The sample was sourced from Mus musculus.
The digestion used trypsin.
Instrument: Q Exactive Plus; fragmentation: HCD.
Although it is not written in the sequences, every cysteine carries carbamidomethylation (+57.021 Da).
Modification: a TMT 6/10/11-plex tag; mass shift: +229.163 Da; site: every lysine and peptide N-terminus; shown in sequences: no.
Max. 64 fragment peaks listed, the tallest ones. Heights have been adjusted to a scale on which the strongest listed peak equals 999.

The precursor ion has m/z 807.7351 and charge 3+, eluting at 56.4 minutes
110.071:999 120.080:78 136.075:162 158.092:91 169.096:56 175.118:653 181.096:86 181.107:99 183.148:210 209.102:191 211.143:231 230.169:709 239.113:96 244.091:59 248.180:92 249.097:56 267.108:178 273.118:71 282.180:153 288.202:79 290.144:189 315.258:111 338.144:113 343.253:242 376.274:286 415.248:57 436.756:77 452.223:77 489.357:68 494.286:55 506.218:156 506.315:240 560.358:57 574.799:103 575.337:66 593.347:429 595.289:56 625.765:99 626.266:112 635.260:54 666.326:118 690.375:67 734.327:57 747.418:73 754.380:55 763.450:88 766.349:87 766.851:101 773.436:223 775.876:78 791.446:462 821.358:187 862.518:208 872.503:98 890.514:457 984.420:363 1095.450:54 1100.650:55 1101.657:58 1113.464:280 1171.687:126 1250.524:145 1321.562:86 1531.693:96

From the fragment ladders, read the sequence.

The precursor appears at m/z 807.7351 with charge 3+; its neutral mass is 2420.183 Da.

Series: y; read from: C-terminus; start: water plus a proton (19.018):
y1 175.118: +156.100 = R
y2 290.144: +115.026 = D
y4 506.218: +216.074 = a gap consistent with D + T, or E + S
y5 635.260: +129.042 = E
y6 734.327: +99.067 = V
y7 821.358: +87.031 = S
y8 984.420: +163.062 = Y
y9 1113.464: +129.044 = E
y10 1250.524: +137.060 = H
y11 1321.562: +71.038 = A
y13 1531.693: +210.131 = a gap consistent with L/I + P
From the last y ion up to MH+: 889.50 = a gap (residues unknown)

b ions: N-terminus first, starting mass one proton (1.007):
b1 343.253: +342.246 = L/I with the terminal +229.16
b2 506.315: +163.062 = Y
b3 593.347: +87.032 = S
b5 791.446: +198.099 = a gap consistent with P + T
b6 890.514: +99.068 = V
b8 1100.650: +210.136 = a gap consistent with L/I + P
b9 1171.687: +71.037 = A

Sequence with mass gaps: LYS[198.099]V[210.136]AHEYSVE[216.074]DR. Leu and Ile weigh the same, so both are written L.

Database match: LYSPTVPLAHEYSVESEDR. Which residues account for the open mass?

Gap 198.099 -> PT (198.100)
Gap 210.136 -> PL (210.137)
Gap 216.074 -> SE (216.075)
Peptide mass: 2420.206 Da (calculated).

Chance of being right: 90%
Assigned peaks: 110.071: immonium H; 136.075: immonium Y; 158.092: y1-NH3+; 175.118: y1+; 181.107: internal-AH-CO; 183.148: internal-PL-CO; 209.102: internal-AH; 211.143: internal-PL; 230.169: whole tag; 239.113: internal-HE-CO; 249.097: internal-HE-H2O; 267.108: internal-HE; 273.118: y2-NH3+; 282.180: internal-PLA; 290.144: y2+; 315.258: a1+; 338.144: internal-AHE; 343.253: b1+; 506.218: y4+; 506.315: b2+; 575.337: b3-H2O+; 593.347: b3+; 625.765: y10++; 626.266: y10++ iso1; 635.260: y5+; 734.327: y6+; 763.450: a5+; 766.349: y13++; 766.851: y13++ iso1; 773.436: b5-H2O+; 791.446: b5+; 821.358: y7+; 862.518: a6+; 872.503: b6-H2O+; 890.514: b6+; 984.420: y8+; 1095.450: y9-H2O+; 1100.650: b8+; 1101.657: b8+ iso1; 1113.464: y9+; 1171.687: b9+; 1250.524: y10+; 1321.562: y11+; 1531.693: y13+